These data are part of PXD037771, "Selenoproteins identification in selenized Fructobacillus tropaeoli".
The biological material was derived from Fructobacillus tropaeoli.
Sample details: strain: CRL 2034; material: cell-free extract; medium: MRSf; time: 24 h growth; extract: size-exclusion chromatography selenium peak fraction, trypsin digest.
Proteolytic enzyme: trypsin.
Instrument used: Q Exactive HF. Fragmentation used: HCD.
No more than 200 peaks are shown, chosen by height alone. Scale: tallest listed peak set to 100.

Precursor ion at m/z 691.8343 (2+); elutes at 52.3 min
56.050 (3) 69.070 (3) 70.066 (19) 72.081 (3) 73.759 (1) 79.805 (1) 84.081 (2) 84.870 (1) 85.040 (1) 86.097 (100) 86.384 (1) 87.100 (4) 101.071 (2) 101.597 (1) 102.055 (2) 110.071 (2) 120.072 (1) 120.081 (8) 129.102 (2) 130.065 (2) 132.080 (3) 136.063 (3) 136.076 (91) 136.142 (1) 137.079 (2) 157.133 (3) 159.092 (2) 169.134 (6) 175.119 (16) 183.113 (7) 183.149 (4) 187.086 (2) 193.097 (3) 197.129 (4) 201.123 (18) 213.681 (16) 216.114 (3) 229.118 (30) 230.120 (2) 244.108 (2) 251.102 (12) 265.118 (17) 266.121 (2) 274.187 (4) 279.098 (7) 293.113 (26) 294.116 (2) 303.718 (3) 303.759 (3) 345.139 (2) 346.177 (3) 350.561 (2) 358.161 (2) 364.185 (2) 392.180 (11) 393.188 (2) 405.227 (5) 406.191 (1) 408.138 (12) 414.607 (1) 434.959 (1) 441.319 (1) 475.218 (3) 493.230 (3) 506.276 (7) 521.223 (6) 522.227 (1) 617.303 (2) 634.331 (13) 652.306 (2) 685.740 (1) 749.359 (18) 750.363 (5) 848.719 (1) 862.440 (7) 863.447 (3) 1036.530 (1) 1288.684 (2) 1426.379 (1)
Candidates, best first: {"IDYEIDQTMVR": "firm"}
Share of listed intensity explained: 76%
Protein's organism: Fructobacillus tropaeoli
Neutral mass: 1381.654 Da
Cleavage: one end was not made by the enzyme
Order not shown by the fragments: I1-D2
Peak identities: [(72.081, "V immonium"), (86.097, "L/I immonium"), (87.100, "L/I immonium 13C"), (101.071, "Q immonium"), (102.055, "E immonium"), (136.076, "Y immonium"), (137.079, "Y immonium 13C"), (175.119, "y1"), (201.123, "a2"), (229.118, "b2"), (230.120, "b2 13C"), (251.102, "int(DY-CO)"), (265.118, "int(YE-CO)"), (266.121, "int(YE-CO) 13C"), (274.187, "y2"), (279.098, "int(DY)"), (293.113, "int(YE)"), (294.116, "int(YE) 13C"), (345.139, "int(DQT)"), (358.161, "int(EID)"), (364.185, "a3"), (392.180, "b3"), (405.227, "y3"), (408.138, "int(DYE)"), (493.230, "a4"), (506.276, "y4"), (521.223, "b4"), (522.227, "b4 13C"), (617.303, "y5-NH3"), (634.331, "y5"), (749.359, "y6"), (750.363, "y6 13C"), (862.440, "y7"), (863.447, "y7 13C")]